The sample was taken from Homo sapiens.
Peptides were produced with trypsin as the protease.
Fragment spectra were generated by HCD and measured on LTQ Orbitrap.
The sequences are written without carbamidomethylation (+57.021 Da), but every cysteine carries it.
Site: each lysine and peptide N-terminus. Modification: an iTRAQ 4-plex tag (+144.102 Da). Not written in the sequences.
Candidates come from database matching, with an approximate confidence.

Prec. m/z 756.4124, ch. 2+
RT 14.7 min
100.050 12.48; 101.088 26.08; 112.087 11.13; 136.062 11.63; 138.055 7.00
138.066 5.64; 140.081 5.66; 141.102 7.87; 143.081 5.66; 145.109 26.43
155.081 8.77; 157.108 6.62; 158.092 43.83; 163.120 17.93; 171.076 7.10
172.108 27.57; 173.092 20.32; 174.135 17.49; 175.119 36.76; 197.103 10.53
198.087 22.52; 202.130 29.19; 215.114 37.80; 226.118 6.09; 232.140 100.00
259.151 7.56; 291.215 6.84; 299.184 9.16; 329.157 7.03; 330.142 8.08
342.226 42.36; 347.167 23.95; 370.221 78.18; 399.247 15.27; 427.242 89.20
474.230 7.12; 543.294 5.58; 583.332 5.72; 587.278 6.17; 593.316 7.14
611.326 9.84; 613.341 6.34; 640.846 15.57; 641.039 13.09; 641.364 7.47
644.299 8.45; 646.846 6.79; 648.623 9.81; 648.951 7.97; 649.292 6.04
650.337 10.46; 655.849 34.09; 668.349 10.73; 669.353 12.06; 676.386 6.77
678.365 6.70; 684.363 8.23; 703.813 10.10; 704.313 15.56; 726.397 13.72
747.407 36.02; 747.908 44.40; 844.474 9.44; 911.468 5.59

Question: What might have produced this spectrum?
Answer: GPAGPSGPAGKDGR - confident, 99%

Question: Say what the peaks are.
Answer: imm(R-NH3) at 112.09, whole tag at 145.11, internal GP at 155.08, y1-H2O at 157.11, y1-NH3 at 158.09, a1 at 174.14, y1 at 175.12, b1 at 202.13, y2-NH3 at 215.11, internal PAG at 226.12, y2 at 232.14, b2 at 299.18, y3-H2O at 329.16, y3-NH3 at 330.14, a3 at 342.23, y3 at 347.17, b3 at 370.22, a4 at 399.25, b4 at 427.24, y10++ at 543.29, b11++ at 583.33, b6-H2O at 593.32, b6 at 611.33, internal PAGKD at 613.34, b12++ at 640.85, y13-H2O++ at 646.85, b7-H2O at 650.34, y13++ at 655.85, b7 at 668.35, b13++ at 669.35, y5 at 676.39, precursor-H2O++ at 747.41, precursor-H2O++ isotope at 747.91, y7 at 844.47

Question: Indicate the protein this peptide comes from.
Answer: Collagen alpha-2(I) chain (COL1A2, P08123), residues 1054 to 1067.

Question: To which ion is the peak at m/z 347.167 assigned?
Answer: The peak at m/z 347.167 is the ion y3, which here means the last 3 residues (DGR), charge 1+.

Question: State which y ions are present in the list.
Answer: y1, y2, y3, y5, y7, y10 and y13.

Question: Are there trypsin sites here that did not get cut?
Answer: 1 missed: after K11.